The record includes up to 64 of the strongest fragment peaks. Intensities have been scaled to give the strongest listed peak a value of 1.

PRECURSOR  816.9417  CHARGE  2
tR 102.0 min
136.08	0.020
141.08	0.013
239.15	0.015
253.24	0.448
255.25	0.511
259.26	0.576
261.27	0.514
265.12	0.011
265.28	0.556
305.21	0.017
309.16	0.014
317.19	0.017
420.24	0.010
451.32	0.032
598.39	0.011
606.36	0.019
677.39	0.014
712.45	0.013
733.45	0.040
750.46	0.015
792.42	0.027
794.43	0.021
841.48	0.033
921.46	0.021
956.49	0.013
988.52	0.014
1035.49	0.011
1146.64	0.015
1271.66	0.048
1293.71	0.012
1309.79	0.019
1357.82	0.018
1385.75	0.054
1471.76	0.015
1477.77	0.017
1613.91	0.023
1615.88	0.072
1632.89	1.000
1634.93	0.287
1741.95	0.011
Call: [+304.2071]-GPFADENFK[+304.2071] (strong, 90%)
Modified residues: a TMTpro tag on the N-terminus and a TMTpro tag on K9
Error: -7.1 ppm
Bonds covered: 7 of 8
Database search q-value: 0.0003
Neutral mass: 1631.869 Da
Order not shown by the fragments: P2-F3
Assignments: 451.32: y1, 598.39: y2, 841.48: y4, 956.49: y5, 1271.66: y8, 606.36: b3, 677.39: b4, 792.42: b5, 921.46: b6, 1035.49: b7, 1632.89: precursor, 305.21: whole tag

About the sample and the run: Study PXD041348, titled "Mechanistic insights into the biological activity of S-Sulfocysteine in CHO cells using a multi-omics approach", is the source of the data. Species: Cricetulus griseus. Digestion was done with trypsin. Acquisition instrument: timsTOF Pro.